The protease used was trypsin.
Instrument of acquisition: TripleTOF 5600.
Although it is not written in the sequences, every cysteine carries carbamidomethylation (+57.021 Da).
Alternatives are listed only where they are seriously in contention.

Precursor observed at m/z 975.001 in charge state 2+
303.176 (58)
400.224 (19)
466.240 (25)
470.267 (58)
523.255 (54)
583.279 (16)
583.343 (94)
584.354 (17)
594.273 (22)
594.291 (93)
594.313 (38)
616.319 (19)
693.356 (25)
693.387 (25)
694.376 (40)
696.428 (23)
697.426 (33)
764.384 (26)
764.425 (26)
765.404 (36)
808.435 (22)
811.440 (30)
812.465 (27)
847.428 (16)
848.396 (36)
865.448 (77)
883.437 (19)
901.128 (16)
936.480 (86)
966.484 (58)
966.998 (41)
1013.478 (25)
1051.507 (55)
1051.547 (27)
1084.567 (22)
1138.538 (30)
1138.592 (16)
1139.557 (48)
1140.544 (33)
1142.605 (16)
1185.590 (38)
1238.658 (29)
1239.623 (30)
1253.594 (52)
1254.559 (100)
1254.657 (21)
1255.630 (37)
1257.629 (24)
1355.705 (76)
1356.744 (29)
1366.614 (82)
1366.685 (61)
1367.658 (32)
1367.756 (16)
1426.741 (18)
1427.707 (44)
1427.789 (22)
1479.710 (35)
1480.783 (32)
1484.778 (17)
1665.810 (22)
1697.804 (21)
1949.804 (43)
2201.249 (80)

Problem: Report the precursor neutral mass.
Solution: 1947.987 Da = 2 × (m/z − 1.00728).

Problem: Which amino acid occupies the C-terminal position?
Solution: R, that is, arginine.

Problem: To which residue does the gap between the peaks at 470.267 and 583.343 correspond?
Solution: Gap of 113.076 observed, consistent with residue mass 113.084 for leucine or isoleucine (L/I).

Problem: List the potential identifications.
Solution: AIVDALLDSDATAVAGYGAR
Est. probability: 99%

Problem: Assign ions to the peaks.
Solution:
y3: 303.176
y4: 466.240
b5: 470.267
y5: 523.255
b6: 583.343
b6 13C: 584.354
y6: 594.291
y7: 693.356
b7: 696.428
y8: 764.425
b8: 811.440
y9-H2O: 847.428
y9-NH3: 848.396
y9: 865.448
y10: 936.480
parent-NH3 2+: 966.484
parent-NH3 2+ 13C: 966.998
b10: 1013.478
y11: 1051.507
b11: 1084.567
y12: 1138.538
b12: 1185.590
b13-H2O: 1238.658
y13: 1253.594
b14: 1355.705
y14: 1366.685
b15: 1426.741
y15: 1479.710
y17: 1665.810